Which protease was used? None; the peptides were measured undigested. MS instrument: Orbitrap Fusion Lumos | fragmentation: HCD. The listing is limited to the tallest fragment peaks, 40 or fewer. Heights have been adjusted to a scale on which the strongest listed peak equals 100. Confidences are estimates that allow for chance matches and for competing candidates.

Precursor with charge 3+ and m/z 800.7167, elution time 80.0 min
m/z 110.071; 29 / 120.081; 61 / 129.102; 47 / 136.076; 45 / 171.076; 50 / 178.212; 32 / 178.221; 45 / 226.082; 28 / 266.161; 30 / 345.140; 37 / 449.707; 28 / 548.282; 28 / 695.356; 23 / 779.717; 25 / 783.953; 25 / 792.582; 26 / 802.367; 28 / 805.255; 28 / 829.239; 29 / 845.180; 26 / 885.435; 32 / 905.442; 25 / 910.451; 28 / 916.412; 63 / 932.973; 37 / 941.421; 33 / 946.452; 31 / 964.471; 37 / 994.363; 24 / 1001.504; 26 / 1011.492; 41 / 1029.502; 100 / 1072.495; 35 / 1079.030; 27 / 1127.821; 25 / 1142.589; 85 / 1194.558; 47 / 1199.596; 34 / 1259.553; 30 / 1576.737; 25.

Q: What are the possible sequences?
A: (ac)-SNTQAERSIIGM(ox)IDMFHKYT
Confidence: very likely, 95%

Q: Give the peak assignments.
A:
110.071 imm. H
120.081 imm. F
136.076 imm. Y
226.082 b2-H2O
266.161 internal HK
345.140 b3
449.707 b8-H2O(2+)
548.282 y4
695.356 y5
916.412 b8
941.421 y7
964.471 y16(2+)
1001.504 a9
1011.492 b9-H2O
1029.502 b9
1079.030 y18(2+)
1142.589 b10
1194.558 y10-CH4SO
1199.596 b11